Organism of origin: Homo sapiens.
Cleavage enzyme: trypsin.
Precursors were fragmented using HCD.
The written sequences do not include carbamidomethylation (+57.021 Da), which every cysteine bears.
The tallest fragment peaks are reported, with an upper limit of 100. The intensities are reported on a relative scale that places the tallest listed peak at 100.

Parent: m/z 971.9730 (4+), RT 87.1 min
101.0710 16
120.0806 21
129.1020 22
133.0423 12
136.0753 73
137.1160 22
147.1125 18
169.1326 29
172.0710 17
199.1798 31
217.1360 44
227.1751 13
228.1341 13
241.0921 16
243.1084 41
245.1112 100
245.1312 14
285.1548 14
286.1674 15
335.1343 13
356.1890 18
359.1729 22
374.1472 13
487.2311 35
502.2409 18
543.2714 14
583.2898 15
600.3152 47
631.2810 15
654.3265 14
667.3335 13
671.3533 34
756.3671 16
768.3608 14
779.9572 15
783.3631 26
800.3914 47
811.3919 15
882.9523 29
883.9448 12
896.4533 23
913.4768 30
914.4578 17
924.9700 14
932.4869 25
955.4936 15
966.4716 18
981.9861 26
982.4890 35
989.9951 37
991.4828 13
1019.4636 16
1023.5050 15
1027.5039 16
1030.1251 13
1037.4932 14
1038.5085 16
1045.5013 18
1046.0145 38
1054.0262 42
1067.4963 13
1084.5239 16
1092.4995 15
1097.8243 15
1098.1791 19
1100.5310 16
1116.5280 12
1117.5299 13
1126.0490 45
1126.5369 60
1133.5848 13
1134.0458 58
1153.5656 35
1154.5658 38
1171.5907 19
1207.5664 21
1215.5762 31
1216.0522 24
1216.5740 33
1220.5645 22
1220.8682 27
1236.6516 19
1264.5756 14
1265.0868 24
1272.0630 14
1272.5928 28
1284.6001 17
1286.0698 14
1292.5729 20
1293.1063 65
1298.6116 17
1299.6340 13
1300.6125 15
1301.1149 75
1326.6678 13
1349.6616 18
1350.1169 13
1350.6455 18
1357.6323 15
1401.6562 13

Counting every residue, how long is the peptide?
Length: 34 residues.

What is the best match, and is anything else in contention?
{"LMNQLAELNGSIGNYCQDVTDAQIKNELLESEM[+15.9949]K": "fairly confident"}

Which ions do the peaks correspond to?
y(1) +K (147.1125); y(15)++ (882.9523); y(16)++ +V (932.4869); y(17)++ +D (989.9951); y(18)++ +Q (1054.0262); y(19)++ +C (1134.0458); y(19)+++ (756.3671); y(20)++ +Y (1215.5762); y(21)++ +N (1272.5928); y(22)++ +G (1301.1149); y(23)++ +I (1357.6323); b(2) +LM (245.1312); b(3) +N (359.1729); b(4) +Q (487.2311); b(5) +L (600.3152); b(6) +A (671.3533); b(7) +E (800.3914); b(8) +L (913.4768); b(9) +N (1027.5039); b(10) +G (1084.5239); b(11) +S (1171.5907); y(1)-H2O (129.1020); y(18)-NH3++ (1045.5013); y(22)-NH3++ (1292.5729); b(5)-NH3 (583.2898); b(6)-NH3 (654.3265); b(7)-NH3 (783.3631); b(8)-NH3 (896.4533); b(11)-H2O (1153.5656); b(11)-NH3 (1154.5658); a(2) (217.1360); internal-NG (172.0710); internal-LL-CO (199.1798); internal-LL (227.1751); internal-LN (228.1341); internal-NQ (243.1084); internal-LNG (285.1548); internal-GNY (335.1343); internal-MNQ (374.1472); Imm-Q (101.0710); Imm-C(cam) (133.0423); Imm-Y (136.0753)

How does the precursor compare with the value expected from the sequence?
theoretical_mz=971.9642; error=+9.0 ppm.

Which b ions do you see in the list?
b2, b3, b4, b5, b6, b7, b8, b9, b10 and b11.

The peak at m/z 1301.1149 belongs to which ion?
m/z 1301.1149 is y(22)++: the last 22 residues (GNYCQDVTDAQIKNELLESEMK), charge 2+.

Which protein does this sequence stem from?
Golgin subfamily B member 1 (GOLGB1, Q14789), residues 1926 to 1959.